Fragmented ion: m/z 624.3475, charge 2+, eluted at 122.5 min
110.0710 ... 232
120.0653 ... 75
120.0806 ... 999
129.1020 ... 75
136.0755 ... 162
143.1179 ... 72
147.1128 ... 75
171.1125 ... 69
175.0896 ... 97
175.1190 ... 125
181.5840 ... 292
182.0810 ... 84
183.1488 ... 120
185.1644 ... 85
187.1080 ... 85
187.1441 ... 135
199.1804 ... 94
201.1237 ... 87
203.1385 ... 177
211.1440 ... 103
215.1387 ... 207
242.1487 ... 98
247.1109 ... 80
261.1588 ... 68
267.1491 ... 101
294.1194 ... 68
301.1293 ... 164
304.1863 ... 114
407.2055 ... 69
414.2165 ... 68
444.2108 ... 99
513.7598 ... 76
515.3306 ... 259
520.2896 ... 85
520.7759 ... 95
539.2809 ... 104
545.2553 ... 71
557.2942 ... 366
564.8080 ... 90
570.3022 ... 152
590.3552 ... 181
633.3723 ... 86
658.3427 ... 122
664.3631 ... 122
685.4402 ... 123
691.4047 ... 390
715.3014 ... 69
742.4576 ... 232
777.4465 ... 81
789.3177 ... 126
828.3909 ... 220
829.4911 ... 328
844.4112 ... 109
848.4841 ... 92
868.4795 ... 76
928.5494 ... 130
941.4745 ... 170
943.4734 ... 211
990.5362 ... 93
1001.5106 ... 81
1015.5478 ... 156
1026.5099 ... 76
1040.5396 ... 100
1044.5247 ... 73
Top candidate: LSDAGITPLFLT
P(correct): 0.99
Modified residues: none
Molecular formula: C58H94N12O18
Theoretical neutral mass: 1246.6809 Da
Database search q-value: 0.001
Protein: Collagen alpha-3(VI) chain (COL6A3, P12111)
Residues: 2533-2544
Precursor neutral mass: 1246.680 Da
Cleavage: one end was not made by the enzyme
Order taken from the database: L1-S2, D3-G5, P8-L9
Assigned peaks: 120.0653 is y1; 590.3552 is y5; 691.4047 is y6; 201.1237 is b2; 444.2108 is b5; 557.2942 is b6; 658.3427 is b7; 868.4795 is b9; 1015.5478 is b10; 215.1387 is y2-H2O; 539.2809 is b6-H2O; 242.1487 is internal-AGI; 120.0806 is imm F

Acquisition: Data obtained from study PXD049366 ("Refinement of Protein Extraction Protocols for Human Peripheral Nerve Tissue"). Taxonomy: Homo sapiens. Proteolytic enzyme: trypsin. Fragmentation was carried out by HCD, with Orbitrap Eclipse as the instrument.